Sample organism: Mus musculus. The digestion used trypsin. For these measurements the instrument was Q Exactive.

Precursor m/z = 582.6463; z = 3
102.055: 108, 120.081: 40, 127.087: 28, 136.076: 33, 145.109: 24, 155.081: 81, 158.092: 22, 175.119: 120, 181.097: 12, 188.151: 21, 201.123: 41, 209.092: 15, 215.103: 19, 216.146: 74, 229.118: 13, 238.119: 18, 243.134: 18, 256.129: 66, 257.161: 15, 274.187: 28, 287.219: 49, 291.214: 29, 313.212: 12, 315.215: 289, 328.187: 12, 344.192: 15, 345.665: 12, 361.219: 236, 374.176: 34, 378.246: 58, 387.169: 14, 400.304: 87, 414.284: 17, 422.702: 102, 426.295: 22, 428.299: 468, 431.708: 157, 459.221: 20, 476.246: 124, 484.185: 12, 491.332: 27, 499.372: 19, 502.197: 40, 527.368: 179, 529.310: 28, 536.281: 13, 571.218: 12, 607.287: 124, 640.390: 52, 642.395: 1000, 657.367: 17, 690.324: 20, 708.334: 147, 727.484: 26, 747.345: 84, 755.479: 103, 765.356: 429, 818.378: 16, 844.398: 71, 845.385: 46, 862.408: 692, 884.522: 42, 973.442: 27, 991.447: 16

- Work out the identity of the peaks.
  y1	175.119
y2	274.187
y3	361.219
y4	476.246
y5	607.287
y6	708.334
y7	765.356
y8	862.408
y8++	431.708
y9	991.447
b1	216.146
b2	315.215
b3	428.299
b4	527.368
b5	642.395
b6	755.479
b7	884.522
y1-NH3	158.092
y2-NH3	257.161
y3-NH3	344.192
y4-NH3	459.221
y6-H2O	690.324
y6-H2O++	345.665
y7-H2O	747.345
y7-H2O++	374.176
y8-H2O	844.398
y8-NH3	845.385
y8-H2O++	422.702
y9-H2O	973.442
a1	188.151
a2	287.219
a3	400.304
a4	499.372
a6	727.484
int PG-CO	127.087
int PG	155.081
int DL-CO	201.123
int VD	215.103
int DL	229.118
int PGT-H2O	238.119
int LE	243.134
int PGT	256.129
int LVD	328.187
int PGTM	387.169
int PGTMD	502.197
E immonium	102.055
tag ion	145.109

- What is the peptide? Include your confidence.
  (itraq4)-AVLVDLEPGTMDSVR (99%)

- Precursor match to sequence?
  m/z calculated: 582.6457. Resulting error: +1.1 ppm.